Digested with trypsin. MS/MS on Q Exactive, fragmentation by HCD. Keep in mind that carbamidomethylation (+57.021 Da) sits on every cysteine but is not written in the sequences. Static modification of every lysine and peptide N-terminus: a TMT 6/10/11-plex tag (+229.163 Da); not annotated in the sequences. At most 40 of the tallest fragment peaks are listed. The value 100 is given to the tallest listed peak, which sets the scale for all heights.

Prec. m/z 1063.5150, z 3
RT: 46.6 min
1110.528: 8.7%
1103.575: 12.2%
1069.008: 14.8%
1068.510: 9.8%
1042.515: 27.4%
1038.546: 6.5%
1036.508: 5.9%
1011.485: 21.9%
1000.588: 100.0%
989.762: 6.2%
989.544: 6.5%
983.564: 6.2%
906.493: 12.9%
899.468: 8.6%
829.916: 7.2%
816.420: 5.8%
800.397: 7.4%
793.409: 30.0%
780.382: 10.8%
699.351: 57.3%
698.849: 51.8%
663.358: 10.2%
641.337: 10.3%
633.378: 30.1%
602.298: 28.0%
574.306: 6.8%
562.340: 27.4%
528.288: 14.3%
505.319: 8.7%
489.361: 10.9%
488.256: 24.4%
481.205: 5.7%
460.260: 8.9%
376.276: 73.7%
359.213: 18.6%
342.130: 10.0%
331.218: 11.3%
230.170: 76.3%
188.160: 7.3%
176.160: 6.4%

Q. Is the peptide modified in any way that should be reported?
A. Affirmative: oxidation on M17.

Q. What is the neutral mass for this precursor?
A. A neutral mass of 3187.523 Da follows from (m/z − 1.00728) × 3.

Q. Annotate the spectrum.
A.
376.276 → y1+
505.319 → y2+
562.340 → y3+
633.378 → y4+
793.409 → y5+
906.493 → y6+
359.213 → b1+
488.256 → b2+
602.298 → b3+
699.351 → b4+
800.397 → b5+
899.468 → b6+
528.288 → b7++
641.337 → b9++
698.849 → b10++
780.382 → b11++
829.916 → b12++
1011.485 → b15++
1068.510 → b16++
1036.508 → y7-NH3+
1103.575 → y8-CH4SO+
1038.546 → b7-NH3+
331.218 → a1+
460.260 → a2+
574.306 → a3+
342.130 → int PED
230.170 → intact tag
1069.008 → b16++ M+1

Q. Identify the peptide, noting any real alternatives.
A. EENPTVRPEDYVFTDNM[+15.9949]ICAGEK
Confidence in the match: confident, 99%